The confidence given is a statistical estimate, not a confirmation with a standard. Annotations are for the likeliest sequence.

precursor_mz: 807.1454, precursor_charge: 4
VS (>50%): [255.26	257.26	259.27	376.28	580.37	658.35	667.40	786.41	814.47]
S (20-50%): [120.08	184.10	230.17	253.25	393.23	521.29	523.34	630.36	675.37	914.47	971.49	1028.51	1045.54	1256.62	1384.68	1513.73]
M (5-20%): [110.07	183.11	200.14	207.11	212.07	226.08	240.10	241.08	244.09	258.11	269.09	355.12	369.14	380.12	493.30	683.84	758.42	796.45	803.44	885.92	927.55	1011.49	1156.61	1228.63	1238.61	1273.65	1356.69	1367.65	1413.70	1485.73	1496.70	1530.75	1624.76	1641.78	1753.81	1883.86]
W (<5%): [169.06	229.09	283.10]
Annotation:
y1 +K[+229.1629] 376.28
y2 +F 523.34
y3 +G 580.37
y4 +S 667.40
y5 +F 814.47
y6 +I 927.55
b1 +[+229.1629]-Y 393.23
b2 +Q 521.29
b3 +H 658.35
b4 +Q 786.41
b5 +Q 914.47
b6 +G 971.49
b7 +G 1028.51
b8 +K[+100.0160] 1256.62
b9 +Q 1384.68
b10 +E 1513.73
b11 +Q 1641.78
b12²⁺ +E 885.92
y5-H2O 796.45
b7-NH3 1011.49
b8-H2O 1238.61
b9-NH3 1367.65
b9-H2O²⁺ 683.84
b10-NH3 1496.70
b11-NH3 1624.76
b12-NH3 1753.81
a2 493.30
a3 630.36
a8 1228.63
a9 1356.69
a10 1485.73
int(EN-H2O) 226.08
int(NN) 229.09
int(QE-H2O) 240.10
int(EN) 244.09
int(QE) 258.11
imm(H) 110.07
imm(F) 120.08
whole tag 230.17
Assignment: [+229.1629]-YQHQQGGK[+100.0160]QEQENEGNNIFSGFK[+229.1629]
Confidence: 90%
Modifications: a TMT 6/10/11-plex tag on the N-terminus, succinylation on K8 and a TMT 6/10/11-plex tag on K23; Error: -0.1 ppm; Matched intensity: 69%; Backbone bonds with an ion: 18 of 22; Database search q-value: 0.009; Neutral mass: 3224.552 Da

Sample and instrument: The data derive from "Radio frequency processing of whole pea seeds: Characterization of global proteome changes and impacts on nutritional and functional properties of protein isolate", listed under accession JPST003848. The biological material was derived from Lathyrus oleraceus subsp. oleraceus. The sample: material: seed protein isolate. Peptides were generated by digestion with trypsin. Recorded on Q Exactive.